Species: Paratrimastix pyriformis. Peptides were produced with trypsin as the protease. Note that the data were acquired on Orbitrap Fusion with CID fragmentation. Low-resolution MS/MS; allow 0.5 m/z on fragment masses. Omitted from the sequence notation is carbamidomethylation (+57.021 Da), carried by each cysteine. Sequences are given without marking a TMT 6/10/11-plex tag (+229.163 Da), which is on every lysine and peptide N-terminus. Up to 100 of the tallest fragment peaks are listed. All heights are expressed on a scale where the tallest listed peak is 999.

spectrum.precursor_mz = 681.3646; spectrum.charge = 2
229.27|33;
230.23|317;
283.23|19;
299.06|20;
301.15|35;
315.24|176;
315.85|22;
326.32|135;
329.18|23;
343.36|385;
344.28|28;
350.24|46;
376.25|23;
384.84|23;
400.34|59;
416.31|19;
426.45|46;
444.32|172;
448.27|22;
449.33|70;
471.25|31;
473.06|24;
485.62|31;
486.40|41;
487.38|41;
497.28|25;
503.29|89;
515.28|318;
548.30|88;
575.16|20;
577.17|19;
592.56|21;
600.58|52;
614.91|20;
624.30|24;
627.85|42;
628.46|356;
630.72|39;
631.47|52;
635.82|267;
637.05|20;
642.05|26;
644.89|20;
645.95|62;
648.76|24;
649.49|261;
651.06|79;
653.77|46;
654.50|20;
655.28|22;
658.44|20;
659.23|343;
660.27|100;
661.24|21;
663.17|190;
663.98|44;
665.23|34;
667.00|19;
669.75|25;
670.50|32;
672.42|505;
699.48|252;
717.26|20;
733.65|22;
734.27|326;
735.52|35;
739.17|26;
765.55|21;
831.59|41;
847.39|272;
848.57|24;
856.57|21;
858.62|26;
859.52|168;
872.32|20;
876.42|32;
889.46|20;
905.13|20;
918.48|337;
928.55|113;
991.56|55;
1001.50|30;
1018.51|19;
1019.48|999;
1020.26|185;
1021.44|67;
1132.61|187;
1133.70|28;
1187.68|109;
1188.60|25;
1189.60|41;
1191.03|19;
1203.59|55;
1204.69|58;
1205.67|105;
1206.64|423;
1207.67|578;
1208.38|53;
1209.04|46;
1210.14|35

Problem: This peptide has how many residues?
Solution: Its length is 10 residues.

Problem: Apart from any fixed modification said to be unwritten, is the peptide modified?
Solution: No reportable modification.

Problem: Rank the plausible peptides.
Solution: LTALACCPAR - 0.99

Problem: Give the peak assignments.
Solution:
| m/z | ion |
|---|---|
| 315.24 | a(1)+ |
| 343.36 | b(1)+ or y(3)+ |
| 416.31 | a(2)+ |
| 444.32 | b(2)+ |
| 497.28 | b(3)-H2O+ |
| 503.29 | y(4)+ |
| 515.28 | b(3)+ |
| 628.46 | b(4)+ |
| 663.17 | y(5)+ |
| 663.98 | y(5)+ iso1 |
| 672.42 | prec-H2O++ |
| 699.48 | b(5)+ |
| 734.27 | y(6)+ |
| 847.39 | y(7)+ |
| 848.57 | y(7)+ iso1 |
| 859.52 | b(6)+ |
| 918.48 | y(8)+ |
| 991.56 | a(7)+ |
| 1019.48 | y(9)+ |
| 1187.68 | b(9)+ |
| 1188.60 | b(9)+ iso1 |

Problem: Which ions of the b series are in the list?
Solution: b2, b3, b4, b5, b6 and b9.

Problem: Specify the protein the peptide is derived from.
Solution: N-alpha-acetyltransferase 25 (PAPYR_5013, A0ABQ8UIZ6), residues 1136 to 1145.

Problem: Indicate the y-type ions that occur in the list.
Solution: y4, y5, y6, y7, y8 and y9.